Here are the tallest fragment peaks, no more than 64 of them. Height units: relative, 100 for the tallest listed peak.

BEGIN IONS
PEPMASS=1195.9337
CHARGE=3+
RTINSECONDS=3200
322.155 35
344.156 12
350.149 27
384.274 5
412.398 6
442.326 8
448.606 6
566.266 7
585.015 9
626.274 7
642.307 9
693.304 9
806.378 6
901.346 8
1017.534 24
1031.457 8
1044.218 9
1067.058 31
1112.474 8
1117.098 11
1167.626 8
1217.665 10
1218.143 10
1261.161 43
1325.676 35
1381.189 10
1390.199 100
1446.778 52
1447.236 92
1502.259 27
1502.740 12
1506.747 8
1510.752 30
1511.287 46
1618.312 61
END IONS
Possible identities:
1. YWSQQIEESTTVVTTQSAEVGAAETTLTELRR via the M+1 peak (prob. 90%)
Modified residues: none
Elemental formula: C153H246N42O57
Intensity explained: 58%
Protein: Keratin, type I cytoskeletal 18 (KRT18, P05783)
Protein's organism: Homo sapiens
Measured neutral mass: 3584.779 Da (M+1 peak)
Fragment matches:
322.155  a2+
344.156  int(SQQ)
350.149  b2+
693.304  b5+
806.378  b6+
1017.534  y19++
1067.058  y20++
1217.665  y23++
1261.161  y24++
1325.676  y25++
1381.189  y26-H2O++
1390.199  y26++
1502.259  y28-NH3++
1510.752  y28++
1618.312  y30++

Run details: Taxonomy: Homo sapiens. Sample details: run type: fraction series; strain: MHCC97H; material: cells; health: hepatocellular carcinoma; method: Q Exactive, data-dependent LC-MS/MS; fraction: fraction 7. Peptide fragmentation: HCD.